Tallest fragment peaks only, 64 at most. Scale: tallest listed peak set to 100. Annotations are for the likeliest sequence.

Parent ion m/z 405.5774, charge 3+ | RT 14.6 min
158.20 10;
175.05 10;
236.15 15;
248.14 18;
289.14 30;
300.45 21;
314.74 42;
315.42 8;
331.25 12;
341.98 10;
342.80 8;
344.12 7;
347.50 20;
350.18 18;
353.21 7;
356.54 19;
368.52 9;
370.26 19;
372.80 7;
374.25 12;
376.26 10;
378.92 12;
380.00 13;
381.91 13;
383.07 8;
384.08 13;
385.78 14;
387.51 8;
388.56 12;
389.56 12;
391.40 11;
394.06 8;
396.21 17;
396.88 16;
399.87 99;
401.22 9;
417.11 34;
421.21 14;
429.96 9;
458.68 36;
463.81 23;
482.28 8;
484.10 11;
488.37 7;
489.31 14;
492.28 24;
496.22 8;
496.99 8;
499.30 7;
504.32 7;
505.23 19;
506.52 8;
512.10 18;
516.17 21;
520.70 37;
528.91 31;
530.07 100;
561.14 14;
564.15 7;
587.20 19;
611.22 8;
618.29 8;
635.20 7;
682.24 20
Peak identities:
* 175.05 = y(1) +R
* 289.14 = y(3) +GG
* 417.11 = y(4) +Q
* 516.17 = y(5) +V
* 587.20 = y(6) +A
* 499.30 = b(2) +(+229.16)-RL
* 314.74 = b(3)++ +E
* 463.81 = b(6)++ +AVQ
* 492.28 = b(7)++ +G
* 520.70 = b(8)++ +G
* 482.28 = b(2)-NH3
Top hit: (+229.16)-RLEAVQGGR
ID confidence: high, 99%
Modifications: a TMT 6/10/11-plex tag on the N-terminus
Elemental formula: C48[13C]4H92N17[15N]O15
Calculated monoisotopic mass: 1213.7094 Da
Mass error: +0.8 ppm
Explained intensity: 23%
Cleavages seen: 7 of 8
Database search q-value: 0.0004
Observed mass: 1213.710 Da
Order not fixed by the main ion series: R1-L2

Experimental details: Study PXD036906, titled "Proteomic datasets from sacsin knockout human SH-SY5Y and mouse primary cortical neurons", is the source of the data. organism=Mus musculus. The digestion used trypsin. Fragmented using CID. The fragment scans are low resolution (about ±0.5 m/z).